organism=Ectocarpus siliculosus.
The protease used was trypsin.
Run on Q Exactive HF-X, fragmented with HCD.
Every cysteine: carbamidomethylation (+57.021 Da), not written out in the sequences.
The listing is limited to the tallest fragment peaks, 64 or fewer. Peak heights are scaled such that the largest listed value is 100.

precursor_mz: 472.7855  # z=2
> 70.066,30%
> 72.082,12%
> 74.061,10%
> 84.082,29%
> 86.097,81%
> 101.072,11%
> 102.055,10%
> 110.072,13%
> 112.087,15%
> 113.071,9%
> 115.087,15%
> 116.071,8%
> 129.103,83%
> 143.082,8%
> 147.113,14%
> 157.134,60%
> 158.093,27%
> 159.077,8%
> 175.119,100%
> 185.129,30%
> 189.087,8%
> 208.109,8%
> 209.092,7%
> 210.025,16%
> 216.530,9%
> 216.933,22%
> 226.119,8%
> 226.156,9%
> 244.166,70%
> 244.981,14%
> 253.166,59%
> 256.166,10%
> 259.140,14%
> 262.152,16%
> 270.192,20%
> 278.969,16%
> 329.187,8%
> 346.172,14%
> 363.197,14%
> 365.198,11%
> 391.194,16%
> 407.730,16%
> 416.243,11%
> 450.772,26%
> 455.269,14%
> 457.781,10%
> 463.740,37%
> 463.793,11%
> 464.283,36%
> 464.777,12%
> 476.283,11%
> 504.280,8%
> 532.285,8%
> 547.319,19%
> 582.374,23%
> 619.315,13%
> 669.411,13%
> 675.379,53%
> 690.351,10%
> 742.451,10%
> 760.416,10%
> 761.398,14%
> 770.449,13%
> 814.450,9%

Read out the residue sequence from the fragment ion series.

The precursor is at m/z 472.7855, its charge is 2+, and its neutral mass is 943.556 Da.

y series, read from the C-terminus, beginning at water plus a proton (19.018):
y1 175.119: +156.101 = R
y3 363.197: +188.078 = maybe G + M, or S + T; order not shown
y4 476.283: +113.086 = L/I
y5 547.319: +71.036 = A
y6 675.379: +128.060 = Q
Remaining mass between the last y ion and MH+: 269.18 = maybe L/I + R; order not shown

The b-ion series, read from the N-terminus, with a start of 1.007 (one proton):
b2 270.192: +269.185 = maybe L/I + R; order not shown
b 582.374: +312.182 = a gap of unknown composition
b 669.411: +87.037 = S
b 770.449: +101.038 = T
Beyond the last b ion, up to the whole peptide (MH+, less water): 156.10 = R

Result: [gap 269.185]QALSTR, incomplete where a mass is shown. Leu and Ile weigh the same, so both are written L.

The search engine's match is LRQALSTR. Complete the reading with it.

LR accounts for the 269.185 gap (calc. 269.185).
Its calculated mass is 943.556 Da, and the precursor gives 943.556.

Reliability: 99%
Labelled peaks: imm T at 74.061, imm L/I at 86.097, imm Q at 101.072, imm R-NH3 at 112.087, y1-NH3 at 158.093, y1 at 175.119, b2-NH3 at 253.166, y2-NH3 at 259.140, b2 at 270.192, y6-H2O 2+ at 329.187, y3-NH3 at 346.172, y3 at 363.197, y7-NH3 2+ at 407.730, y7 2+ at 416.243, y4 at 476.283, y5 at 547.319, b5 at 582.374, b6 at 669.411, y6 at 675.379, b7 at 770.449, y7-NH3 at 814.450